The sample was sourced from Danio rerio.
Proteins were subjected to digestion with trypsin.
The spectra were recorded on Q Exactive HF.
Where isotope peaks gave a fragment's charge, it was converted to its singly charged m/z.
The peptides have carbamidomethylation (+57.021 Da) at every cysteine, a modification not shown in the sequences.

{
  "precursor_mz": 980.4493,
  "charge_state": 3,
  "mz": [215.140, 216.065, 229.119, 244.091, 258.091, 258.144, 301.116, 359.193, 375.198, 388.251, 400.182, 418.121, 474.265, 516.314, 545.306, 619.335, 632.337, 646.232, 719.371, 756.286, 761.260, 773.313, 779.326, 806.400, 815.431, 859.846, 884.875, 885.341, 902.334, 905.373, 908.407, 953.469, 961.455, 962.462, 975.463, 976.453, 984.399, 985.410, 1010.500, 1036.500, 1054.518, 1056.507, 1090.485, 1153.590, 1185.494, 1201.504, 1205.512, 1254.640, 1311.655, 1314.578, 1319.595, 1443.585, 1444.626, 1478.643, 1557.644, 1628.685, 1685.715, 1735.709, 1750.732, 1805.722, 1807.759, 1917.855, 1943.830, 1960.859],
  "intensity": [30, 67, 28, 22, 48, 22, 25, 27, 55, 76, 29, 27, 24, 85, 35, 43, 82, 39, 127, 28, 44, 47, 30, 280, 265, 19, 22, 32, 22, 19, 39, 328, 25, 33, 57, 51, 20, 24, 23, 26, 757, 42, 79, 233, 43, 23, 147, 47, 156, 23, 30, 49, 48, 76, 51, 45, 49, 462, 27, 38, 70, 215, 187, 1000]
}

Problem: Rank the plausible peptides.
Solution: GGGEVEELHYNEEGGAGTVTFSSSAVAER - 99%

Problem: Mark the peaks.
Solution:
- 375.198: y3
- 474.265: y4
- 545.306: y5
- 632.337: y6
- 719.371: y7
- 806.400: y8
- 953.469: y9
- 1054.518: y10
- 1153.590: y11
- 1254.640: y12
- 1311.655: y13
- 301.116: b4
- 400.182: b5
- 908.407: b9
- 1314.578: b12
- 1443.585: b13
- 1557.644: b15
- 779.326: b15^2+
- 1628.685: b16
- 1685.715: b17
- 1036.500: y10-18
- 884.875: b18-18^2+
- 985.410: b20-17^2+
- 229.119: internal EV
- 244.091: internal NE
- 258.144: internal GTV
- 359.193: internal GTVT

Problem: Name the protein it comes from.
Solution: N-myc-interactor (nmi, A0AC58GIF2), residues 244 to 272.

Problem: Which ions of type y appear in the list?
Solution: y3, y4, y5, y6, y7, y8, y9, y10, y11, y12 and y13.